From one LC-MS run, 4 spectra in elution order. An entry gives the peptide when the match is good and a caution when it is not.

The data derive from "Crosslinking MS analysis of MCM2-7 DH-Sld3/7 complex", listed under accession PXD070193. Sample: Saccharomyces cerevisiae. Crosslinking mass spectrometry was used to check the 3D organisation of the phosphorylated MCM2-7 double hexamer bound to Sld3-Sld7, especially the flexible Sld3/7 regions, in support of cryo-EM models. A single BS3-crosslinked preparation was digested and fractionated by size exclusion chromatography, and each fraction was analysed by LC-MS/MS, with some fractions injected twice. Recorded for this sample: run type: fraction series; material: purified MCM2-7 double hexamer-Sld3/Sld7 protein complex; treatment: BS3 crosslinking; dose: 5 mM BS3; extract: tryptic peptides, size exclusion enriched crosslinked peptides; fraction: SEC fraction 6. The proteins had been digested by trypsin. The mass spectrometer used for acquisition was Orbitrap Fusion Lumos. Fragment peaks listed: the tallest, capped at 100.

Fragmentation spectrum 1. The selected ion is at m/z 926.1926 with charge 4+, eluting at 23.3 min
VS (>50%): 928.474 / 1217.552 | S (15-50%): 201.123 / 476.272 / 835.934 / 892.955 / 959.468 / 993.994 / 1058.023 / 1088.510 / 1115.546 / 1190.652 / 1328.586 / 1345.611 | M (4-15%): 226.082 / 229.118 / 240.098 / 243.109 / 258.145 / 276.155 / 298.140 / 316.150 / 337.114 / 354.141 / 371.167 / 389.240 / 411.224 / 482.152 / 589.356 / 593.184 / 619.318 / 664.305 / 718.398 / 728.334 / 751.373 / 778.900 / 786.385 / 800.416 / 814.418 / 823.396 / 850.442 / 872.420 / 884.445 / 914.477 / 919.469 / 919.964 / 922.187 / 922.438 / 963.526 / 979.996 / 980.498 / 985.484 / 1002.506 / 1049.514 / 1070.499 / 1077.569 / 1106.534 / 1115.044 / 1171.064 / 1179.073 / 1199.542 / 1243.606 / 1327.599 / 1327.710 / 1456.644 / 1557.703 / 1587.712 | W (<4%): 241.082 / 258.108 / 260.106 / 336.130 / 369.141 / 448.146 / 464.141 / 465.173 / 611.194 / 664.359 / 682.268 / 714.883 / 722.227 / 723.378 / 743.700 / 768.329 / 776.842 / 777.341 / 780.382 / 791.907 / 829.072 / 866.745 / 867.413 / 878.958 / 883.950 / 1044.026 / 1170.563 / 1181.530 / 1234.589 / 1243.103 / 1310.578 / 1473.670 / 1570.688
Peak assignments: 201.123 -> a2 | 229.118 -> b2 | 240.098 -> int QE-18 | 243.109 -> int QN | 258.108 -> int QE | 258.145 -> y2-18 | 260.106 -> int MQ | 276.155 -> y2 | 298.140 -> b3-18 | 316.150 -> b3 | 371.167 -> int QNQ | 389.240 -> y3 | 411.224 -> b4-18 | 476.272 -> y4 | 589.356 -> y5 | 619.318 -> b18^3 | 664.305 -> y12-18^2 | 664.359 -> b12^2 | 714.883 -> b13^2 | 718.398 -> y6 | 723.378 -> a7 | 728.334 -> y13-18^2 | 743.700 -> b21^3 | 751.373 -> b7 | 786.385 -> b22^3 | 791.907 -> b15-17^2 | 800.416 -> b15^2 | 829.072 -> b23^3 | 835.934 -> b16^2 | 850.442 -> b8 | 883.950 -> b17-18^2 | 884.445 -> b17-17^2 | 892.955 -> b17^2 | 919.469 -> b18-18^2 | 919.964 -> b18-17^2 | 928.474 -> b18^2 | 959.468 -> y9 | 963.526 -> b9 | 985.484 -> b19-17^2 | 993.994 -> b19^2 | 1049.514 -> b20-17^2 | 1058.023 -> b20^2 | 1070.499 -> y10-18 | 1077.569 -> b10 | 1088.510 -> y10 | 1106.534 -> b21-17^2 | 1115.044 -> b21^2 | 1115.546 -> b21^2 iso1 | 1170.563 -> b22-17^2 | 1171.064 -> b22-17^2 iso1 | 1179.073 -> b22^2 | 1190.652 -> b11 | 1199.542 -> y11-18 | 1217.552 -> y11 | 1234.589 -> b23-17^2 | 1243.103 -> b23^2 | 1243.606 -> b23^2 iso1 | 1327.599 -> y12-18 | 1327.710 -> b12 | 1328.586 -> y12-17 | 1345.611 -> y12 | 1456.644 -> y13-17 | 1473.670 -> y13 | 1570.688 -> y14-17 | 1587.712 -> y14
Match: DISIANHVINIHTGNANAMQNQQEEN(-17.03)GSEISIEK - 0.70

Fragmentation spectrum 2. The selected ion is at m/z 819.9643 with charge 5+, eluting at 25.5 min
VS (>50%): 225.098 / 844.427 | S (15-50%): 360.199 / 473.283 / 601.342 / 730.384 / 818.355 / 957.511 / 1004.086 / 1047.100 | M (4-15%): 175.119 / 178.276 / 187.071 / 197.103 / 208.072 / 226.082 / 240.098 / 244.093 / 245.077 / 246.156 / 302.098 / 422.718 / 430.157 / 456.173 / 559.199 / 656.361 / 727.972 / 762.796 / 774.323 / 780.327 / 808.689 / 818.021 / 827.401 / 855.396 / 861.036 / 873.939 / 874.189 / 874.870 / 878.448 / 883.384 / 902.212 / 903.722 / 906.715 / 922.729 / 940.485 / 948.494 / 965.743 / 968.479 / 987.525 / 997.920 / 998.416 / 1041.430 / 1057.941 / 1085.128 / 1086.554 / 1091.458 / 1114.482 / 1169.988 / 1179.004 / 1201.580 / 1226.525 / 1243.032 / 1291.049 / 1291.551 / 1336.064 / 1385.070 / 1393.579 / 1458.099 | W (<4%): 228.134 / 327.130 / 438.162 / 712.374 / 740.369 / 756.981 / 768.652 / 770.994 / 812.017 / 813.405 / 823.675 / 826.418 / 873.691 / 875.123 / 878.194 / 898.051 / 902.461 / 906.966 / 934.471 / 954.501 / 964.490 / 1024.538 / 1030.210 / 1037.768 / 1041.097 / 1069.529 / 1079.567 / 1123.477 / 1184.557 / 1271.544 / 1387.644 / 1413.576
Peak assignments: 175.119 -> y1 | 187.071 -> int EG | 197.103 -> a2 | 225.098 -> b2 | 226.082 -> int EN-18 | 228.134 -> int IN | 244.093 -> int EN | 245.077 -> int DE | 246.156 -> y2 | 302.098 -> int N(+0.98)GE | 360.199 -> y3 | 422.718 -> y7^2 | 430.157 -> int QGED | 456.173 -> int PEND | 473.283 -> y4 | 601.342 -> y5 | 712.374 -> y6-18 | 730.384 -> y6 | 762.796 -> b13^2 | 780.327 -> b21^3 | 818.021 -> b22^3 | 818.355 -> b22^3 iso1 | 826.418 -> y7-18 | 827.401 -> y7-17 | 844.427 -> y7 | 861.036 -> b23^3 | 874.870 -> b15-17^2 | 883.384 -> b15^2 | 903.722 -> b24^3 | 922.729 -> b25^3 | 940.485 -> y8-17 | 957.511 -> y8 | 965.743 -> b26^3 | 997.920 -> b17^2 | 998.416 -> b17^2 iso1 | 1004.086 -> b27^3 | 1047.100 -> b28^3 | 1069.529 -> y9-17 | 1086.554 -> y9 | 1169.988 -> b21^2 | 1184.557 -> y10-17 | 1201.580 -> y10 | 1226.525 -> b22^2 | 1291.049 -> b23^2 | 1291.551 -> b23^2 iso1 | 1387.644 -> y12
Match: SHPENDEDREGEELKNN(+0.98)GESAIEQGEDEINEQLNAR - 0.85; else SHPENDEDREGEELKN(+0.98)NGESAIEQGEDEINEQLNAR - 0.15
Explained intensity: 68%
Protein's organism: Saccharomyces cerevisiae

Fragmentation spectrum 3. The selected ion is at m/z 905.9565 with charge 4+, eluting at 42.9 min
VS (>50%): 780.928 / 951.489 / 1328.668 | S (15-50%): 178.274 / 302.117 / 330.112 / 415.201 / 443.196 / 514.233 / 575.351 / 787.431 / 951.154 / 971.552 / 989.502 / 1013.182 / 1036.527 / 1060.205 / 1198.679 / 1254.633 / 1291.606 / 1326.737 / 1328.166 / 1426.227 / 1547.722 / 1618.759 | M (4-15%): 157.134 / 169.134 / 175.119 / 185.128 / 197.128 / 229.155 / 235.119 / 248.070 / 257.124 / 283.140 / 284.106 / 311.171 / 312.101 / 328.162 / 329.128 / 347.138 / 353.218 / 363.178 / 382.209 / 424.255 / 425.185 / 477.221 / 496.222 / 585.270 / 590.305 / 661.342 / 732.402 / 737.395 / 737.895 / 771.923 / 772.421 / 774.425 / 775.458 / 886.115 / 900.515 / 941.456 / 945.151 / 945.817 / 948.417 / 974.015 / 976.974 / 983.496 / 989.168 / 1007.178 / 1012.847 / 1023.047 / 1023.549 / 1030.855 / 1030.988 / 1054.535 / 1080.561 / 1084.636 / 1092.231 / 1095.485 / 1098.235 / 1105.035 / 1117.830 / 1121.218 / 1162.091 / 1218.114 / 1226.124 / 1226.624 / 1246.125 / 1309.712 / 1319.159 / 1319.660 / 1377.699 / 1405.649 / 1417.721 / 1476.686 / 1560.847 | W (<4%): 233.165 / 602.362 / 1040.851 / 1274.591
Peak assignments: 157.134 -> int IA-28 | 169.134 -> int PV-28 | 175.119 -> y1 | 185.128 -> int IA | 197.128 -> int PV | 235.119 -> int PH | 257.124 -> int AAN | 283.140 -> int ANP | 302.117 -> a3 | 311.171 -> int NPV | 312.101 -> b3-18 | 328.162 -> int AAAN | 330.112 -> b3 | 363.178 -> int PHQ | 382.209 -> int ANPV | 415.201 -> a4 | 425.185 -> b4-18 | 443.196 -> b4 | 477.221 -> int PHQN | 496.222 -> b5-18 | 514.233 -> b5 | 575.351 -> y5 | 585.270 -> b6 | 590.305 -> int PHQNI | 661.342 -> int PHQNIA | 732.402 -> y13^2 | 771.923 -> y14-18^2 | 772.421 -> y14-17^2 | 780.928 -> y14^2 | 787.431 -> y7 | 900.515 -> y8 | 951.154 -> y25^3 | 951.489 -> y25^3 iso1 | 971.552 -> y9 | 989.168 -> y26^3 | 989.502 -> y26^3 iso1 | 1012.847 -> y27^3 | 1013.182 -> y27^3 iso1 | 1023.047 -> y18^2 | 1023.549 -> y18^2 iso1 | 1036.527 -> y28^3 | 1060.205 -> y29^3 | 1080.561 -> y19^2 | 1084.636 -> y10 | 1162.091 -> y20^2 | 1198.679 -> y11 | 1226.124 -> y21^2 | 1226.624 -> y21^2 iso1 | 1246.125 -> y22-17^2 | 1254.633 -> y22^2 | 1309.712 -> y12-17 | 1319.159 -> y23-18^2 | 1319.660 -> y23-17^2 | 1326.737 -> y12 | 1328.166 -> y23^2 | 1328.668 -> y23^2 iso1 | 1377.699 -> y24^2 | 1417.721 -> y25-17^2 | 1426.227 -> y25^2 | 1560.847 -> y14
Match: C(+39.99)SVIAAANPVFGQYDVNRDPHQNIALPDSLLSR - 0.70

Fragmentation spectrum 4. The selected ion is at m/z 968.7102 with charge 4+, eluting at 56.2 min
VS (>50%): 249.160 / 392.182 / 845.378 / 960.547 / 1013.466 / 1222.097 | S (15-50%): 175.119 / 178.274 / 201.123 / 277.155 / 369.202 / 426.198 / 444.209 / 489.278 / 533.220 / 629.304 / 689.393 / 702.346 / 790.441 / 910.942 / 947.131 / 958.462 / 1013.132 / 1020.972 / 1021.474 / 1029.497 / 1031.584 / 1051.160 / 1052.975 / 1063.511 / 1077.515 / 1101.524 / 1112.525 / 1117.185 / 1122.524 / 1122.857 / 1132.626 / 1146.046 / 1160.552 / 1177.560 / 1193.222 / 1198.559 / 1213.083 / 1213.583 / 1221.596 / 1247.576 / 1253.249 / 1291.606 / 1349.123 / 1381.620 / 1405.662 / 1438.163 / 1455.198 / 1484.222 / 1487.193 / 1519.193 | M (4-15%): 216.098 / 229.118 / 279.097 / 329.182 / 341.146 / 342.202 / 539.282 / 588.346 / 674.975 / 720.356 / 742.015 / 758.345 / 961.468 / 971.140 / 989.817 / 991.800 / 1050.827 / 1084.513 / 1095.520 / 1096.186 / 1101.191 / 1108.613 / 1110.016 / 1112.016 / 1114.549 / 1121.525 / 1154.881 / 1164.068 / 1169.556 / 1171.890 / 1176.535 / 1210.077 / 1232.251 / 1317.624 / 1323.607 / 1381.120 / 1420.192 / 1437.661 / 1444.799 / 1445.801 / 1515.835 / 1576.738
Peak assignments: 175.119 -> y1 | 249.160 -> a2 | 277.155 -> b2 | 329.182 -> int LNT | 392.182 -> b3 | 444.209 -> int DLNT | 629.304 -> y4 | 702.346 -> b6-18 | 720.356 -> b6 | 758.345 -> y5 | 845.378 -> y6 | 958.462 -> y7 | 1029.497 -> y8 | 1101.524 -> y19-18^2 | 1176.535 -> y9 | 1247.576 -> y10 | 1576.738 -> y26^2
Match: IYDLNTIYIDYQHLSMREN(+0.98)GALAM(+15.99)AISEQYYR - 0.70; else IYDLNTIYIDYQ(+0.98)HLSMRENGALAM(+15.99)AISEQYYR - 0.10; else IYDLNTIYIDYQHLSMRENGALAM(+15.99)AISEQYYR with an M+1 precursor - 0.10
Protein's organism: Saccharomyces cerevisiae